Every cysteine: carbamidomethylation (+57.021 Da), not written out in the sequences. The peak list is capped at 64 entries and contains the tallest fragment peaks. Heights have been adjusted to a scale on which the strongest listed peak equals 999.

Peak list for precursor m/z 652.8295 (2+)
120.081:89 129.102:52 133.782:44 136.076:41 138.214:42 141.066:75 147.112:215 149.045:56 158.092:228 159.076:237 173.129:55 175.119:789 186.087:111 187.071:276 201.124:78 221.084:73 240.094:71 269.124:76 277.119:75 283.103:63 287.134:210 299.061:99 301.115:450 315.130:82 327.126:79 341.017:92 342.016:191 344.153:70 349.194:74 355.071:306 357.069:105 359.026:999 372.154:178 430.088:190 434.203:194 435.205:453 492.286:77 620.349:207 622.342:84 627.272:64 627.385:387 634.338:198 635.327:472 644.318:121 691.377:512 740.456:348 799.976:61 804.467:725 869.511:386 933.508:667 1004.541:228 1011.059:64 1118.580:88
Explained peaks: 147.112 (y1+ +K), 492.286 (y4+ +M(ox)VV), 620.349 (y5+ +Q), 691.377 (y6+ +A), 804.467 (y7+ +L), 933.508 (y8+ +E), 1004.541 (y9+ +A), 1118.580 (y10+ +N), 187.071 (b2+ +GE), 301.115 (b3+ +N), 372.154 (b4+ +A), 129.102 (y1-H2O+), 627.385 (y6-CH4SO+), 869.511 (y8-CH4SO+), 283.103 (b3-H2O+), 159.076 (a2+), 644.318 (precursor-NH3++), 315.130 (internal-ENA)
Peptide: GENAELAQM(ox)VVK
How sure: high
PTMs: oxidation on M9; Formula: C54H93N15O20S; Calculated monoisotopic mass: 1303.6442 Da; Error: +0.2 ppm; Intensity explained: 44%; Cleavages seen: 8 of 11; Neutral mass: 1303.644 Da

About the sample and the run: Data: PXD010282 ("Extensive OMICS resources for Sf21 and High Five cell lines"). Species in the dataset: Spodoptera frugiperda and Trichoplusia ni. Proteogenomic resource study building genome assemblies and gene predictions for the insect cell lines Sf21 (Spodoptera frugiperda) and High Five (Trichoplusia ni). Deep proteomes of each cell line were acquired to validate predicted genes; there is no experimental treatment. Conditions of this sample: strain: High Five; material: cells; extract: tryptic peptides, high pH reversed-phase prefractionated; method: MaxQuant Andromeda peak list, HCD FTMS. Protease for the digest: trypsin. Fragment peaks have been charge-reduced to 1+ wherever their charge could be determined.